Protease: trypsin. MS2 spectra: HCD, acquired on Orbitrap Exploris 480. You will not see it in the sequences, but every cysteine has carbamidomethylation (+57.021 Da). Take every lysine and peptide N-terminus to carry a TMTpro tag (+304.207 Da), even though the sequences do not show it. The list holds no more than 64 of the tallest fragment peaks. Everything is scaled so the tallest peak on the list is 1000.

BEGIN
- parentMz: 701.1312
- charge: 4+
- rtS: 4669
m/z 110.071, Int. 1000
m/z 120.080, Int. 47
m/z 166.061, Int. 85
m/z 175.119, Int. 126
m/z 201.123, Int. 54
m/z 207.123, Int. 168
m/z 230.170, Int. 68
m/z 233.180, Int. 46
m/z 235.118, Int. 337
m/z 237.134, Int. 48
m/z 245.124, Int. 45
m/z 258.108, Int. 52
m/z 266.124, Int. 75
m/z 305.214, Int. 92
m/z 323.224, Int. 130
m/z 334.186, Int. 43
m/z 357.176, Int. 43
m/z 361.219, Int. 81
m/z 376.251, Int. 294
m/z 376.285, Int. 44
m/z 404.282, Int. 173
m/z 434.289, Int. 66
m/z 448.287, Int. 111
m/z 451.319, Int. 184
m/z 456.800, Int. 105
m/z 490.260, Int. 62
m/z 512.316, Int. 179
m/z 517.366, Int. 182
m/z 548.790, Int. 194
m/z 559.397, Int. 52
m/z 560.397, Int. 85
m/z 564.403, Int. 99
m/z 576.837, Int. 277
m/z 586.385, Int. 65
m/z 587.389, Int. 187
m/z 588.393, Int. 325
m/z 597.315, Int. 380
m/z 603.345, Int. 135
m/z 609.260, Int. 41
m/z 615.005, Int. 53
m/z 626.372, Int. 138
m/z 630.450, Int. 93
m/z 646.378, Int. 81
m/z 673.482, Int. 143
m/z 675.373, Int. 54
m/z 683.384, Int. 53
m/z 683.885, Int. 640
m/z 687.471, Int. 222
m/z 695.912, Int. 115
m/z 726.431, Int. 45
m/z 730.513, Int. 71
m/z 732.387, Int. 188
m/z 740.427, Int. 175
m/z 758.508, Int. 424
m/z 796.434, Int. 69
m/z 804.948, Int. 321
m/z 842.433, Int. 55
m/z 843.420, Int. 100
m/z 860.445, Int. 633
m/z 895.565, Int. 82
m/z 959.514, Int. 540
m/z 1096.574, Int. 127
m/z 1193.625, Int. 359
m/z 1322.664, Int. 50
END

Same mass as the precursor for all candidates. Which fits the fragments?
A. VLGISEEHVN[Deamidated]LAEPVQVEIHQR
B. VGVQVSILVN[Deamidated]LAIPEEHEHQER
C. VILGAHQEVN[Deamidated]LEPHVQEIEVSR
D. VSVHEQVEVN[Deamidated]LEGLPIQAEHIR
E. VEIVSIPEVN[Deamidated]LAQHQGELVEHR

Answer: C (VILGAHQEVN[Deamidated]LEPHVQEIEVSR). Matched fragment ions of the b and y series: 4 for A, 2 for B, 26 for C, 2 for D and 2 for E.

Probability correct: 98%
Fragment matches: 175.12 -> y1 +R | 361.22 -> y3 +VS | 490.26 -> y4 +E | 603.35 -> y5 +I | 732.39 -> y6 +E | 860.45 -> y7 +Q | 959.51 -> y8 +V | 1096.57 -> y9 +H | 548.79 -> y9 2+ | 1193.63 -> y10 +P | 597.32 -> y10 2+ | 1322.66 -> y11 +E | 404.28 -> b1 +V | 517.37 -> b2 +I | 630.45 -> b3 +L | 687.47 -> b4 +G | 758.51 -> b5 +A | 895.57 -> b6 +H | 448.29 -> b6 2+ | 512.32 -> b7 2+ +Q | 576.84 -> b8 2+ +E | 626.37 -> b9 2+ +V | 683.89 -> b10 2+ +N[Deamidated] | 740.43 -> b11 2+ +L | 804.95 -> b12 2+ +E | 615.01 -> b14 3+ +PH | 245.12 -> y2-NH3 | 842.43 -> y7-H2O | 843.42 -> y7-NH3 | 675.37 -> b10-NH3 2+ | 796.43 -> b12-NH3 2+ | 376.29 -> a1 | 730.51 -> a5 | 207.12 -> PH-CO internal | 235.12 -> PH internal | 237.13 -> HV internal | 258.11 -> QE internal | 266.12 -> HQ internal | 334.19 -> PHV internal | 357.18 -> QEV internal | 110.07 -> imm. H | 305.21 -> cleaved tag